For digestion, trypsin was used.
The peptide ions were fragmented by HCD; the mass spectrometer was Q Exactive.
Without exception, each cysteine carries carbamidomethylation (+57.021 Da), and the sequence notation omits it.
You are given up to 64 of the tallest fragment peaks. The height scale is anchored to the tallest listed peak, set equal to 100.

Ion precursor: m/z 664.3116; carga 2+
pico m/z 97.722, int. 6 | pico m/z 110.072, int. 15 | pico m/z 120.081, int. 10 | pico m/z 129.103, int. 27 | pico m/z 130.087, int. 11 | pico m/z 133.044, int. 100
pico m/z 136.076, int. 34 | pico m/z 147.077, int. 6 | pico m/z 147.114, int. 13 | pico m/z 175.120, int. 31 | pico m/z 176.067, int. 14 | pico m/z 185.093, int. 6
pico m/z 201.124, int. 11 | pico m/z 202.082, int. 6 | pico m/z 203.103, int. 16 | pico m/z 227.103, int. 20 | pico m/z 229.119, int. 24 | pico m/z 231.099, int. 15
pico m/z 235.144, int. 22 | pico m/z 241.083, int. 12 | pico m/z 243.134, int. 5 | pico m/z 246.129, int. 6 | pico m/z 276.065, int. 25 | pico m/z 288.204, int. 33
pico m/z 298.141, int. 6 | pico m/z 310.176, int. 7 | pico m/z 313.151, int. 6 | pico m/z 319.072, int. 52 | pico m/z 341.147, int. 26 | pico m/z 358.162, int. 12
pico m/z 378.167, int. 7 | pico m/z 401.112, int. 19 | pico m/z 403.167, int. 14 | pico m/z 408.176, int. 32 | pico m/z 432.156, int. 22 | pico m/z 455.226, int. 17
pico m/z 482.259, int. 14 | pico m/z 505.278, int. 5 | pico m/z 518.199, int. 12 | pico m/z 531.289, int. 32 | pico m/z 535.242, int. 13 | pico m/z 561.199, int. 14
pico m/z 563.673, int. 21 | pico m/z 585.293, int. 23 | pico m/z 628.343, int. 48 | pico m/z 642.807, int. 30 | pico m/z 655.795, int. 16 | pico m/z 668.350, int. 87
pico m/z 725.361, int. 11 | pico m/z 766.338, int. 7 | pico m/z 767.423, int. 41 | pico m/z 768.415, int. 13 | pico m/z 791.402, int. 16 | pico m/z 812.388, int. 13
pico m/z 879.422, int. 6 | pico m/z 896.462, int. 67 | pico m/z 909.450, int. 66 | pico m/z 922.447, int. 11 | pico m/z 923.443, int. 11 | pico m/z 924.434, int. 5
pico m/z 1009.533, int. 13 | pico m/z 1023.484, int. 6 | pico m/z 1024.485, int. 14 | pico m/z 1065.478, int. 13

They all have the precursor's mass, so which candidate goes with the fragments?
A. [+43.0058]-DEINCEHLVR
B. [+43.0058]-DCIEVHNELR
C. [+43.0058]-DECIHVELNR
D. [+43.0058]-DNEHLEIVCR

Chosen: B ([+43.0058]-DCIEVHNELR).

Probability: 85%
Assigned peaks: 175.120 y1, 288.204 y2, 531.289 y4, 668.350 y5, 767.423 y6, 896.462 y7, 505.278 y8++, 585.293 y9++, 319.072 b2, 432.156 b3, 561.199 b4, 655.795 parent-NH3++, 403.167 int CIE, 110.072 Imm-H, 133.044 Imm-C(cam)